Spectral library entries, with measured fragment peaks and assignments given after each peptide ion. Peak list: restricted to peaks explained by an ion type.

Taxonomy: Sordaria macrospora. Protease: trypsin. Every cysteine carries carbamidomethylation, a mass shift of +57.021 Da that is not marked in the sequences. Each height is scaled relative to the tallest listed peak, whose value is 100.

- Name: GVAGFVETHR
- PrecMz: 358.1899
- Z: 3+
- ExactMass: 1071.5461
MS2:
(101.071 1.8) "int AG-CO"; (102.055 2.9) "imm E"; (110.072 1.6) "imm H"; (120.081 48.7) "imm F"; (129.066 2.7) "int AG"; (129.102 100.0) "a2"; (157.097 17.8) "b2"; (175.118 11.0) "y1"
(177.102 9.5) "int GF-CO"; (201.123 2.1) "int VE-CO"; (205.096 6.1) "int GF"; (219.148 9.6) "int FV-CO"; (229.118 2.8) "int VE"; (247.145 1.6) "int FV"; (276.134 9.5) "int AGF"; (295.150 1.0) "y2-NH3"
(304.163 1.5) "int GFV"; (312.177 4.2) "y2"; (321.173 3.1) "y5 2+"; (394.702 1.9) "y6 2+"; (413.225 19.1) "y3"; (423.215 2.5) "y7 2+"; (524.256 4.9) "y4-H2O"; (542.268 41.5) "y4"
(623.324 2.0) "y5-H2O"; (641.335 31.8) "y5"; (788.399 2.8) "y6"; (845.425 2.3) "y7"
Confidence in the match: 0.99

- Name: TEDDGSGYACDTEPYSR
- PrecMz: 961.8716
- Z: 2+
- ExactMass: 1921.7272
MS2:
(136.075 3.1) "imm Y"; (175.119 10.9) "y1"; (203.102 22.6) "a2"; (231.098 22.0) "b2"; (262.151 9.2) "y2"; (328.114 2.2) "b3-H2O"; (346.123 9.7) "b3"; (425.212 3.9) "y3"
(433.158 2.0) "a4"; (443.138 2.0) "b4-H2O"; (461.150 3.7) "b4"; (500.155 2.3) "b5-H2O"; (505.239 3.6) "y4-NH3"; (522.266 100.0) "y4"; (587.195 2.0) "b6-H2O"; (644.212 4.2) "b7-H2O"
(651.304 13.9) "y5"; (752.353 29.6) "y6"; (807.275 4.6) "b8-H2O"; (867.379 26.5) "y7"; (1027.413 57.2) "y8"; (1098.449 95.0) "y9"; (1261.505 21.0) "y10"; (1262.508 22.8) "y10 isotope"
(1318.537 38.2) "y11"; (1319.540 41.6) "y11 isotope"; (1405.542 7.5) "y12"; (1462.597 6.5) "y13"
Confidence in the match: 0.99

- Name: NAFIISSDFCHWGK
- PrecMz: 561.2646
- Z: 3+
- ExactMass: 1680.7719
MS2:
(129.102 14.0) "y1-H2O"; (130.086 3.0) "y1-NH3"; (147.113 8.2) "y1"; (158.092 62.0) "a2"; (186.087 29.3) "b2"; (204.134 13.1) "y2"; (305.160 5.7) "a3"; (315.145 3.8) "b3-H2O"
(316.129 8.3) "b3-NH3"; (333.155 40.5) "b3"; (390.213 19.8) "y3"; (518.716 5.0) "y8 2+"; (527.272 15.9) "y4"; (618.777 15.5) "y10 2+"; (687.301 14.5) "y5"; (834.371 21.3) "y6"
(949.393 12.2) "y7"; (1036.428 23.3) "y8"; (1105.449 4.4) "y9-H2O"; (1123.462 100.0) "y9"; (1218.527 4.4) "y10-H2O"; (1236.548 31.1) "y10"
Confidence in the match: 0.99